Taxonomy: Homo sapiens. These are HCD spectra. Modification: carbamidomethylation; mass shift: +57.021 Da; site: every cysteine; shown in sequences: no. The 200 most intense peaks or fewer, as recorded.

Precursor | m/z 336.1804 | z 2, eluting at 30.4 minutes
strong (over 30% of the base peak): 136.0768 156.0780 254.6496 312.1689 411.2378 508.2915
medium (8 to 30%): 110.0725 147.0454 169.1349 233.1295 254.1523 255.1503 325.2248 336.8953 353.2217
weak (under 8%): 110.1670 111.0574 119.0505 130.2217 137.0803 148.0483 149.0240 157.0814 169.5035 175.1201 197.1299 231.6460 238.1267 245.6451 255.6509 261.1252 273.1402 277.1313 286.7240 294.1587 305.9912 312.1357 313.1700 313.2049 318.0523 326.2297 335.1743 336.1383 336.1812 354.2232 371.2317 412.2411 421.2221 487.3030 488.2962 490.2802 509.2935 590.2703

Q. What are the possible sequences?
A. YPVGVH (fairly high)

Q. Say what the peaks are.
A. y1 at 156.0780, y3 at 312.1689, y4 at 411.2378, y5 at 508.2915, y5++ at 254.6496, b2 at 261.1252, y3-H2O at 294.1587, a2 at 233.1295, p++ at 336.1812, int(PV-CO) at 169.1349, int(PV) at 197.1299, int(PVG) at 254.1523, int(PVGV) at 353.2217, imm. H at 110.0725, imm. Y at 136.0768, imm. Y M+1 at 137.0803, y1 M+1 at 157.0814, y5++ M+1 at 255.1503, y5++ M+2 at 255.6509, y3 M+1 at 313.1700, int(PVGV) M+1 at 354.2232, y4 M+1 at 412.2411, y5 M+1 at 509.2935

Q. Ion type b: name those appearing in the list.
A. b2.